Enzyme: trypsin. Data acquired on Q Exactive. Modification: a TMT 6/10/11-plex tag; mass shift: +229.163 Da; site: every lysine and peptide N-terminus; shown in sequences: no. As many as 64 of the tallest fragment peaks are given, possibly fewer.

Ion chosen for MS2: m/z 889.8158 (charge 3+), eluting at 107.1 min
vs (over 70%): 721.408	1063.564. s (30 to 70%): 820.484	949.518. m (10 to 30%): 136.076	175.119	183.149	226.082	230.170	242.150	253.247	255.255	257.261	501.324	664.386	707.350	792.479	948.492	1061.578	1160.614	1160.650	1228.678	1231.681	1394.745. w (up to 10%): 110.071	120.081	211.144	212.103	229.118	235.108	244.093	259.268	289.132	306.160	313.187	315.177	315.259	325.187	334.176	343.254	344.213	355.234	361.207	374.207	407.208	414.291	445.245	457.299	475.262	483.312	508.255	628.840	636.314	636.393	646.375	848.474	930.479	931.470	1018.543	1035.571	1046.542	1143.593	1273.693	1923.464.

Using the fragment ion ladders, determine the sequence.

The precursor's neutral mass is 2666.426 Da, given m/z 889.8158 and charge 3+.

For the y series, read from the C-terminus and start from water plus a proton (19.018):
y1 175.119: +156.101 = R
y2 306.160: +131.041 = M
y3 407.208: +101.048 = T
y4 508.255: +101.047 = T
y5 636.314: +128.059 = Q
y6 707.350: +71.036 = A
y8 948.492: +241.142 = a gap, perhaps L/I + Q
y9 1061.578: +113.086 = L/I
y10 1160.650: +99.072 = V
y11 1231.681: +71.031 = A
y12 1394.745: +163.064 = Y
Intact peptide (MH+) less the final y ion: 1272.69 = an unread stretch

The b series is read from the N-terminus and starts from a proton (1.007):
b1 343.254: +342.247 = L/I with the terminal +229.16
b2 414.291: +71.037 = A
b3 501.324: +87.033 = S
b4 664.386: +163.062 = Y
b5 721.408: +57.022 = G
b6 820.484: +99.076 = V
b7 949.518: +129.034 = E
b8 1063.564: +114.046 = N
b9 1160.614: +97.050 = P
b10 1273.693: +113.079 = L/I

Result: LASYGVENPLYAVL(241.142 Da)AQTTMR, incomplete where a mass is shown. Read L as L or I.

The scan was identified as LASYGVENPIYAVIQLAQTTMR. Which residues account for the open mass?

The gap of 241.142 is QL, calculated 241.143.
Peptide mass: 2666.430 Da (calculated).

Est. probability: 99%
Fragment annotation:
1063.56: b8
721.41: b5
820.48: b6
949.52: b7
1160.61: b9
1061.58: y9
183.15: internal-PI-CO
707.35: y6
230.17: intact tag
1394.75: y12
501.32: b3
1231.68: y11
1160.65: y10
175.12: y1
136.08: Imm-Y
792.48: a6
226.08: internal-EN-H2O
664.39: b4
948.49: y8
242.15: internal-IQ
244.09: internal-EN
414.29: b2
211.14: internal-PI
343.25: b1
1035.57: a8
636.31: y5
1143.59: b9-NH3
235.11: internal-YA
289.13: y2-NH3
374.21: internal-PIY
508.26: y4
315.26: a1
313.19: internal-QLA
636.39: a4
306.16: y2
931.47: y8-NH3
445.25: internal-PIYA
646.38: b4-H2O
407.21: y3
334.18: internal-YAV
212.10: internal-NP
1273.69: b10
483.31: b3-H2O
930.48: y8-H2O
1046.54: b8-NH3
325.19: internal-NPI
229.12: internal-VE
355.23: internal-IQL